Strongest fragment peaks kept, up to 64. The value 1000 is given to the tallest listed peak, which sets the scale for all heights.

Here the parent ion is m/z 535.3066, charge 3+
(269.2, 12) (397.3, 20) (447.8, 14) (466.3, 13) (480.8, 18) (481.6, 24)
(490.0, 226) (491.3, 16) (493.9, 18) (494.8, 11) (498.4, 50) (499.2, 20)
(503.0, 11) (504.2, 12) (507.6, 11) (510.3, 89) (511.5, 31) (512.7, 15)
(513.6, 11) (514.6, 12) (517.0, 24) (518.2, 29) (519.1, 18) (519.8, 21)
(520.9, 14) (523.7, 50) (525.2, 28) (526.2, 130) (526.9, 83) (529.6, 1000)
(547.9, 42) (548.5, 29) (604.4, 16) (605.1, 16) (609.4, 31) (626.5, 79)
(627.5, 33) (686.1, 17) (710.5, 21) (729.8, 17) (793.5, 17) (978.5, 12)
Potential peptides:
1. KPLSVTPGNTVLYSK: secure
Calculated monoisotopic mass: 1602.8981 Da
Error: -0.1 ppm
Matched intensity: 67%
Residues the ladder does not order: K1-T6, P7-N9, Y13-K15
Peaks accounted for: 397.3 y_3 | 490.0 y_9++ | 498.4 b_10++ | 510.3 y_4 | 511.5 y_4 isotope | 529.6 precursor-H2O+++ | 547.9 b_11++ | 626.5 b_6 | 627.5 b_6 isotope | 710.5 y_6

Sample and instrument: Sample details: organism: Glycine max. The proteins had been digested by trypsin. The measurements were made on LTQ Orbitrap. MS2 resolution: low (0.5 m/z tolerance).